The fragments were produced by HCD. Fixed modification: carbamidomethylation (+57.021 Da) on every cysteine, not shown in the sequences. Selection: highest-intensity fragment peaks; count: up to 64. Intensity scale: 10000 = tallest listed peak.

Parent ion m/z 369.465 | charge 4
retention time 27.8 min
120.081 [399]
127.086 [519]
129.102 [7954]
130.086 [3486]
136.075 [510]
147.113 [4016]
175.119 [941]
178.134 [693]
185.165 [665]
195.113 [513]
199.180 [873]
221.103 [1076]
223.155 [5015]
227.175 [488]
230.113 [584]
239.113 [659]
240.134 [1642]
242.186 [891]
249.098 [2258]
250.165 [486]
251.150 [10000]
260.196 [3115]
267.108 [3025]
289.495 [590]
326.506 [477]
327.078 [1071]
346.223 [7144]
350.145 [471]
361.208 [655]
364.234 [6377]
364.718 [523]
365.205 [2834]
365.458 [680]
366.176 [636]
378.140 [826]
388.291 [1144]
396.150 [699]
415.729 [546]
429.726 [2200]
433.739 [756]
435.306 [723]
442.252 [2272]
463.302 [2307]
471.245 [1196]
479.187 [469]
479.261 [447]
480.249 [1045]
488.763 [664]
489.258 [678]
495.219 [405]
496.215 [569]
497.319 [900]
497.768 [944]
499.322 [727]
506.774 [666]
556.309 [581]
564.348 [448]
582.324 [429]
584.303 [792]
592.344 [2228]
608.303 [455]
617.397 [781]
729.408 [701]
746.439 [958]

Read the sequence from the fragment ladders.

The precursor, m/z 369.465 with charge state 4+, has neutral mass 1473.831 Da.

The y ions, taken from the C-terminus, build up from water plus a proton (19.018):
y1 147.113: +128.095 = K
y2 260.196: +113.083 = L/I
y3 388.291: +128.095 = K
y5 617.397: +229.106 = a gap that may be Q + T (this step gives no order)
y6 746.439: +129.042 = E
How far from the last y ion to MH+? 728.40 = a stretch of undetermined residues

The b ladder begins at 1.007 (a proton) and is read from the N-terminus:
b2 251.150: +250.143 = a gap that may be H + L/I (this step gives no order)
b3 364.234: +113.084 = L/I
b4 463.302: +99.068 = V
b5 592.344: +129.042 = E
b6 729.408: +137.064 = H

Together the steps give <gap 250.143>LVEHE<gap 229.106>KLK, with each open stretch written as its mass. Mass does not tell L from I, so L stands for either.

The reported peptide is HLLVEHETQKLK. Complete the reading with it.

250.143 = HL (calculated 250.143)
229.106 = TQ (calculated 229.106)
The peptide's calculated mass is 1473.830 Da.

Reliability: 99%
Labelled peaks: 129.102 y1-H2O, 130.086 y1-NH3, 147.113 y1, 199.180 internal-LL-CO, 223.155 a2, 227.175 internal-LL, 230.113 internal-TQ, 239.113 internal-EH-CO, 242.186 y2-H2O, 249.098 internal-EH-H2O, 250.165 y4-NH3^2, 251.150 b2, 260.196 y2, 267.108 internal-EH, 346.223 b3-H2O, 364.234 b3, 364.718 y6-H2O^2, 365.205 b6^2, 366.176 internal-VEH, 378.140 internal-EHE-H2O, 388.291 y3, 396.150 internal-EHE, 429.726 b7^2, 433.739 y7-NH3^2, 435.306 a4, 442.252 y7^2, 463.302 b4, 471.245 b8-H2O^2, 479.261 internal-LVEH, 480.249 b8^2, 495.219 internal-VEHE, 496.215 internal-HETQ, 497.768 y8-H2O^2, 499.322 y4-NH3, 506.774 y8^2, 556.309 y9^2, 564.348 a5, 592.344 b5, 617.397 y5, 729.408 b6, 746.439 y6